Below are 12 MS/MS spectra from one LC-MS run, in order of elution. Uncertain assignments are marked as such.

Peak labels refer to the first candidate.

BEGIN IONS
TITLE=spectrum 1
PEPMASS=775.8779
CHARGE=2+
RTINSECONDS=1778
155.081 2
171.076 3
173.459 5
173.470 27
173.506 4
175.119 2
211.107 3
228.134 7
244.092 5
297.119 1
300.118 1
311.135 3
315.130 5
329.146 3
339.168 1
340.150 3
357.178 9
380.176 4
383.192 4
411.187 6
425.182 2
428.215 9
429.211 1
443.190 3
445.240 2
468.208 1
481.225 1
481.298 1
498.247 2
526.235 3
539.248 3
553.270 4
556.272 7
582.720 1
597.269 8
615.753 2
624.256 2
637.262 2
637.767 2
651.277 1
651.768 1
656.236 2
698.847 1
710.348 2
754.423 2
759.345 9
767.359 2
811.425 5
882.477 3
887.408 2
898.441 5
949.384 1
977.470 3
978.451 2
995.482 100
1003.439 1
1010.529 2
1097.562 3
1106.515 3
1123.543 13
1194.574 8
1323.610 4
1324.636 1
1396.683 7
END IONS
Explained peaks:
995.482,y9
1123.543,y10
357.178,b3
428.215,b4
597.269,y5
1194.574,y11
228.134,b2
556.272,b5
411.187,b4-NH3
315.130,internal-NEA
898.441,y8
244.092,internal-NE
1323.610,y12
553.270,y10-H2O++
311.135,internal-EAQ-H2O
443.190,internal-NEAQ
526.235,y4
1106.515,y10-NH3
539.248,b5-NH3
211.107,b2-NH3
340.150,b3-NH3
329.146,internal-EAQ
977.470,y9-H2O
710.348,y6
175.119,y1
978.451,y9-NH3
425.182,y3
767.359,precursor-NH3++
498.247,y9++
297.119,internal-NEA-H2O
339.168,b3-H2O
Best match: LNEAQPSTIATSM[Dioxidation]R
P(correct): 90%
Molecular formula: C62H107N19O25S
Observed mass: 1549.741 Da
Order not fixed by the main ion series: L1-N2, S7-T8, S12-M13

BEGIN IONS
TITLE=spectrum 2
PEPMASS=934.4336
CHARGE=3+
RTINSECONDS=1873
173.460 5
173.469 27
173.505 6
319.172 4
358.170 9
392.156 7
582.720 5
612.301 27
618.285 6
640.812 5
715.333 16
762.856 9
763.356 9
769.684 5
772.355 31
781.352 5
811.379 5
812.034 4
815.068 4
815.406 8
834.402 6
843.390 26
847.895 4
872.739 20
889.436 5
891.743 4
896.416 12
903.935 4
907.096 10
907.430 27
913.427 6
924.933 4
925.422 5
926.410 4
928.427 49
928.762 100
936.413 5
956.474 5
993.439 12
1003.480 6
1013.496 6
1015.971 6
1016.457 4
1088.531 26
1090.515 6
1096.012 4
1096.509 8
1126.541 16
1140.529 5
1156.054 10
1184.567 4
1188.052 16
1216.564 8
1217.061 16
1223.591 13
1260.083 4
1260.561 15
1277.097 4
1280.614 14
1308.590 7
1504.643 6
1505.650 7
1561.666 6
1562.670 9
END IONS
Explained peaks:
928.762,precursor-NH3+++
928.427,precursor-H2O+++
772.355,y8
612.301,y13++
843.390,y9
872.739,y28+++
1188.052,y25++
1217.061,y26++ iso1
1126.541,y12
715.333,y7
1260.561,b14-NH3
1280.614,y14
1223.591,y13
993.439,b11-NH3
896.416,y19++
763.356,y16++ iso1
762.856,y16++
358.170,y7++
1562.670,b17-NH3 iso1
1096.509,y23++ iso1
1216.564,y26++
1308.590,y28++
1505.650,b16-NH3 iso1
618.285,y6
1561.666,b17-NH3
1504.643,b16-NH3
1013.496,y11
936.413,b10-NH3
640.812,y14++
1140.529,b25-NH3++
956.474,y10
319.172,y3
891.743,y29+++
1260.083,y27++
847.895,y18++
924.933,y20++
1096.012,y23++
Best match: QGPSGPSGERGPP[Oxidation]GP[Oxidation]MGPP[Oxidation]GLAGPP[Oxidation]GESGR
P(correct): 50%
Runners-up: QGPSGPSGERGPP[Oxidation]GPM[Oxidation]GPP[Oxidation]GLAGPP[Oxidation]GESGR - 25%; other - 25%
Same sequence; the site is what is uncertain.
Observed mass: 2800.279 Da

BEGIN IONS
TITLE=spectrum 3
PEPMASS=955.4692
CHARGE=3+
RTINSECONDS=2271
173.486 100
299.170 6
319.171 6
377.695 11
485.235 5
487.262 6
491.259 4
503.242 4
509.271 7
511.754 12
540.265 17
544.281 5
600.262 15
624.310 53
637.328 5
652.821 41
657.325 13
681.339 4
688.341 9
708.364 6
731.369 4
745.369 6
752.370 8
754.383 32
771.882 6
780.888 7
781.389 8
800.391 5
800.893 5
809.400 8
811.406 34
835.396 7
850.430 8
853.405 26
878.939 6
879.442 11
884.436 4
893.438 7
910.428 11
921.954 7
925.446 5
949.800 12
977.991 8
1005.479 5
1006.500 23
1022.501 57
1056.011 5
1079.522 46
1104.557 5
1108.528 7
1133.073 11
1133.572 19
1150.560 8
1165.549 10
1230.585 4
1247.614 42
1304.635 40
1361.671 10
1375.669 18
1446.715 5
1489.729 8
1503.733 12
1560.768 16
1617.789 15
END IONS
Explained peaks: no ion series assigned
Best match: unidentified
Observed mass: 2863.386 Da

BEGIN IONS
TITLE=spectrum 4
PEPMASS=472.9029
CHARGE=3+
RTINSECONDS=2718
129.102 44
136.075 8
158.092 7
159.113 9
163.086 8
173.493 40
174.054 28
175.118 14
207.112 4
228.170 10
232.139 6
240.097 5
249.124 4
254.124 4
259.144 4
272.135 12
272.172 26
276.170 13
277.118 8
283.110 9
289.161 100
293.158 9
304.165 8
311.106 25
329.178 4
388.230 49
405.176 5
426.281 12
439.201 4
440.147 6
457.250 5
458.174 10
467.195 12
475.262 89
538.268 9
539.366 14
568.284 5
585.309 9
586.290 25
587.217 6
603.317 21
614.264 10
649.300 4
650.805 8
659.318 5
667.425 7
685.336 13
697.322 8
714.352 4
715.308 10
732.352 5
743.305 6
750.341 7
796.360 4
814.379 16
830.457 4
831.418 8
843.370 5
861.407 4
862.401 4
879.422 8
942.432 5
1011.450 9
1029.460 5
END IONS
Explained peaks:
289.161,y3
475.262,y5
388.230,y4
586.290,y6-NH3
311.106,internal-FM[Dioxidation]
603.317,y6
814.379,b6
175.118,y1
276.170,internal-KF
685.336,b5
272.135,y3-NH3
458.174,internal-FM[Dioxidation]F
228.170,b2
538.268,b4
283.110,internal-FM[Dioxidation]-CO
585.309,y6-H2O
1011.450,b8-H2O
293.158,y6-H2O++
650.805,y11-NH3++
277.118,internal-FE
879.422,y8
158.092,y1-NH3
587.217,internal-FM[Dioxidation]FE
232.139,y2
440.147,internal-M[Dioxidation]FE
659.318,y11++
942.432,b7
457.250,y5-H2O
405.176,internal-FEQ
1029.460,b8
714.352,y7-H2O
862.401,y8-NH3
439.201,internal-KFM[Dioxidation]
796.360,b6-H2O
249.124,internal-FE-CO
Best match: VKFM[Dioxidation]FEQSVGGR
P(correct): 90%
Molecular formula: C62H97N17O19S
Observed mass: 1415.687 Da
Order not fixed by the main ion series: F3-M4

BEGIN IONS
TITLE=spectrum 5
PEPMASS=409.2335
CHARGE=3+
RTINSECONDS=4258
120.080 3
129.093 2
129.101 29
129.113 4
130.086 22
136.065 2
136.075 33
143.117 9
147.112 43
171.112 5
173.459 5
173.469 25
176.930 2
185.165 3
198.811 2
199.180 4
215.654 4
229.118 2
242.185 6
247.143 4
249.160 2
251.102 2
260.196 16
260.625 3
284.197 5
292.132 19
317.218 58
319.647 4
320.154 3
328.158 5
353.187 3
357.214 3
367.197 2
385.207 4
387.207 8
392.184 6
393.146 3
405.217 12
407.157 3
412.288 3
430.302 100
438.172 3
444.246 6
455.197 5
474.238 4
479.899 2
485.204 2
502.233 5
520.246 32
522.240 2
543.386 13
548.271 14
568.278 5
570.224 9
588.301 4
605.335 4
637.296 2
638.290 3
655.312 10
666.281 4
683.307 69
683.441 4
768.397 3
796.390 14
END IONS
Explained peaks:
430.302,y4
683.307,b5
317.218,y3
147.112,y1
136.075,Imm-Y
520.246,b4
129.101,y1-H2O
130.086,y1-NH3
292.132,b2
260.196,y2
796.390,b6
543.386,y5
405.217,b3
655.312,a5
143.117,internal-LG-CO
387.207,b3-H2O
242.185,y2-H2O
392.184,internal-LDY
284.197,internal-ILG
502.233,b4-H2O
171.112,internal-LG
215.654,y4++
666.281,b5-NH3
768.397,a6
357.214,internal-KLD
260.625,b4++
229.118,internal-LD
Best match: M[Dioxidation]KLDYILGLK
P(correct): 90%
Molecular formula: C56H96N12O16S
Observed mass: 1224.679 Da
Order not fixed by the main ion series: M1-K2

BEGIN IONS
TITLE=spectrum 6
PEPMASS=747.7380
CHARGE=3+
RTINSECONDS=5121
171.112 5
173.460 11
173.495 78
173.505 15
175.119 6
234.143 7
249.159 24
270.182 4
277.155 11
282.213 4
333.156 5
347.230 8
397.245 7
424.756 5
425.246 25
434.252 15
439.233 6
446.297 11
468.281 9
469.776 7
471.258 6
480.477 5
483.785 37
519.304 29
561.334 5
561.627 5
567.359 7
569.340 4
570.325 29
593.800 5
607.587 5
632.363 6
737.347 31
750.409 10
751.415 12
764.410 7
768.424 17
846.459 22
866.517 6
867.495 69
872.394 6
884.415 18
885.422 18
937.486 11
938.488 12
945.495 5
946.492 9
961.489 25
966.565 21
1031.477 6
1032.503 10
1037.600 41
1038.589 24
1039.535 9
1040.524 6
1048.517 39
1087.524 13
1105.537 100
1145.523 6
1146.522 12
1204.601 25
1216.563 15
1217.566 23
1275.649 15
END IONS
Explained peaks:
1105.537,y11
867.495,b8
1037.600,b10
1048.517,y10
483.785,b9++
570.325,b5
519.304,b10++
1204.601,y12
425.246,b8-H2O++
961.489,y9
846.459,y8
966.565,b9
768.424,b7
1275.649,y13
434.252,b8++
1087.524,y11-H2O
446.297,y4
277.155,b5-NH3++
750.409,b7-H2O
468.281,internal-PTVVA
1039.535,b21-NH3++
347.230,y3
234.143,y2
397.245,internal-VVPT
632.363,y6
471.258,b4
171.112,internal-VA
593.800,y12-H2O++
270.182,internal-VVA
Best match: KQN[Deamidated]VVPTVVAVGSDVDADVLSK
P(correct): 80%
Runners-up: KQ[Deamidated]NVVPTVVAVGSDVDADVLSK - 20%
Same sequence; the site is what is uncertain.
Observed mass: 2240.192 Da

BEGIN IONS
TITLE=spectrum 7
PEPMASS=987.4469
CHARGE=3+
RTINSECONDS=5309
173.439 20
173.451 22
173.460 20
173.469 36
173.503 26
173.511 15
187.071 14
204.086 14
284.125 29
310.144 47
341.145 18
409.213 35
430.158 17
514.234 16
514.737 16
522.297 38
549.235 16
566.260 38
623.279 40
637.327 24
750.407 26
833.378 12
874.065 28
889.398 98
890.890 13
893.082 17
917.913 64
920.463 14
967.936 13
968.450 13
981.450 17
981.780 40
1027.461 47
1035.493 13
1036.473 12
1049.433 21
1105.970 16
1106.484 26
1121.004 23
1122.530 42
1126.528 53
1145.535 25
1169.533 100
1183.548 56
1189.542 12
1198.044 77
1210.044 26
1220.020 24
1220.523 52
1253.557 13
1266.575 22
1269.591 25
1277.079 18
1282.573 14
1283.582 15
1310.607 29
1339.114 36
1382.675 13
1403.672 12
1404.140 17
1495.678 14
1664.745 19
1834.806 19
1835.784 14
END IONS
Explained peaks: no ion series assigned
Best match: not identified
Observed mass: 2959.319 Da

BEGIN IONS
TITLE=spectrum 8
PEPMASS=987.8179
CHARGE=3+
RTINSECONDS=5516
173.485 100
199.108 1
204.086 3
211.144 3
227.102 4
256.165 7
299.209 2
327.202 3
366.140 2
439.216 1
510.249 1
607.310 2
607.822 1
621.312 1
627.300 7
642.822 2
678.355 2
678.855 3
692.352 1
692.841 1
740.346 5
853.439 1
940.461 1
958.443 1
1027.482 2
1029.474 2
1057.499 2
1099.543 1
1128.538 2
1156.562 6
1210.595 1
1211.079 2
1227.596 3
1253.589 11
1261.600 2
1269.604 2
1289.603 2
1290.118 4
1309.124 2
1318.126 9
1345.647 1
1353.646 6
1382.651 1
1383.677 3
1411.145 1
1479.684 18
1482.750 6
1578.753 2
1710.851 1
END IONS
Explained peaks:
1479.684,y13
1253.589,y11
1318.126,y24++
627.300,y11++
256.165,b3
1482.750,b15
1353.646,y25++
740.346,y6
327.202,b4
1383.677,b14
1289.603,y23++
642.822,b13++
1578.753,y14
1027.482,y9
299.209,a4
1309.124,y24-H2O++
940.461,y8
1210.595,y21++
510.249,y4
853.439,y7
1382.651,y12
692.352,b14++
439.216,y3
Best match: AALAGGTTM[Oxidation]IIDH[Oxidation]VVPEPESSLTEAYEK
P(correct): 65%
Runners-up: other - 35%
Observed mass: 2960.432 Da

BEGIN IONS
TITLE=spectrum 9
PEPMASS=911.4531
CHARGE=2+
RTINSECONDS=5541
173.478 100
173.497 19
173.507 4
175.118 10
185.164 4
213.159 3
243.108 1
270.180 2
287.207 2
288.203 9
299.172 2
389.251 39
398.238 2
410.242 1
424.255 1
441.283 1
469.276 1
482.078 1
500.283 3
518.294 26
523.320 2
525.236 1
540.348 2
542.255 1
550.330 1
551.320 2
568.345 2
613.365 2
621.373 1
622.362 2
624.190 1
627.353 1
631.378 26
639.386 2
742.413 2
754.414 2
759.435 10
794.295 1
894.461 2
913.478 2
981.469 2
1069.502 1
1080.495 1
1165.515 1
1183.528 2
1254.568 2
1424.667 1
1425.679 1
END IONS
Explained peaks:
389.251,y3
631.378,y5
518.294,y4
175.118,y1
759.435,y6
288.203,y2
185.164,a2
213.159,b2
500.283,y4-H2O
1254.568,y11
742.413,y6-NH3
568.345,b6
981.469,y8
622.362,b7-NH3
398.238,b4
299.172,internal-LGQ
613.365,y5-H2O
540.348,a6
639.386,b7
1183.528,y10
270.180,b3
754.414,b8
894.461,b10-H2O
551.320,b6-NH3
1425.679,y13 iso1
621.373,b7-H2O
243.108,internal-GQG
1424.667,y13
1165.515,y10-H2O
550.330,b6-H2O
Best match: VLGQGLADSAC[Trioxidation]QLETLR
P(correct): 90%
Molecular formula: C74H128N22O29S
Observed mass: 1820.892 Da
Order not fixed by the main ion series: V1-L2, G5-L6, A10-C11

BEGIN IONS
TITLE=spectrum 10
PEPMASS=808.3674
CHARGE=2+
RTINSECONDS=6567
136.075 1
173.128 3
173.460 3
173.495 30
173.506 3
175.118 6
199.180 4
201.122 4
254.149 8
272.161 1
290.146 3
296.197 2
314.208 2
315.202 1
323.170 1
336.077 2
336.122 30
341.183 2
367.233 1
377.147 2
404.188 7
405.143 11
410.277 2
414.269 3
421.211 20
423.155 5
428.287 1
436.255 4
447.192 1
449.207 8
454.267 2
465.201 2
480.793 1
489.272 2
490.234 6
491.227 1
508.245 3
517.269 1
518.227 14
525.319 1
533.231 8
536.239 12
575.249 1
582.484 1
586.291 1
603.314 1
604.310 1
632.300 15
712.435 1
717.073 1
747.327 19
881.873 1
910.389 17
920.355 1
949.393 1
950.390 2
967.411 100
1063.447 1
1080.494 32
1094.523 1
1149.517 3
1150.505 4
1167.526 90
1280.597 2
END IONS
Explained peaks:
967.411,y8
1167.526,y10
1080.494,y9
336.122,b3
421.211,a4
747.327,y6
910.389,y7
632.300,y5
518.227,b5-H2O
536.239,b5
449.207,b4
533.231,y4
404.188,y3
175.118,y1
1150.505,y10-NH3
201.122,internal-IS
1149.517,y10-H2O
173.128,internal-IS-CO
290.146,y2
508.245,a5
950.390,y8-NH3
465.201,internal-C[Trioxidation]LIS
296.197,internal-LIS-H2O
314.208,internal-LIS
949.393,y8-H2O
136.075,Imm-Y
Best match: AC[Trioxidation]LISLGYDVENDR
P(correct): 85%
Runners-up: other - 15%
Molecular formula: C66H106N18O27S
Observed mass: 1614.720 Da
Order not fixed by the main ion series: A1-L3

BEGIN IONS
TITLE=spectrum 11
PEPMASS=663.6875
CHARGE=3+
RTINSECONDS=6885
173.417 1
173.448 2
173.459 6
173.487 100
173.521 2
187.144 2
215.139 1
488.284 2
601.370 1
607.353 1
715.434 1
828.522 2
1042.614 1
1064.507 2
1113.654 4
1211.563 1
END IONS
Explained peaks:
1064.507,y9
488.284,y4
601.370,y5
1211.563,y10
Best match: QLQVVPLFGDM[Dioxidation]QIELAR
P(correct): 40%
Runners-up: other - 60%
Observed mass: 1988.041 Da

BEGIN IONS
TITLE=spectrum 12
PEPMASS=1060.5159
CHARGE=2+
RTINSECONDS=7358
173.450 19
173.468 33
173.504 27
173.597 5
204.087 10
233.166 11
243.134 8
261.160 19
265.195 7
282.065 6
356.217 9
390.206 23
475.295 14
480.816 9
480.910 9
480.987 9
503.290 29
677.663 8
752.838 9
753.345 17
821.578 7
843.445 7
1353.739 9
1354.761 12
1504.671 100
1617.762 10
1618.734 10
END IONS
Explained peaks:
1504.671,y12
503.290,b4
390.206,b3
261.160,b2
753.345,y12++ iso1
475.295,a4
233.166,a2
1617.762,y13
752.838,y12++
243.134,internal-LE
Best match: FLELLP[Oxidation]NDSDYYNM[Oxidation]LLK
P(correct): 35%
Runners-up: other - 65%
Observed mass: 2119.017 Da

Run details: Sample origin: Sus scrofa. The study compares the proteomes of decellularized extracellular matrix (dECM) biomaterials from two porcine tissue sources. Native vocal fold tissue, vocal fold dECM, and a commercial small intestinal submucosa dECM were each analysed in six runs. The sample: material: small intestinal submucosa; treatment: decellularized (commercial). enzyme=trypsin. These spectra were measured on Orbitrap Fusion.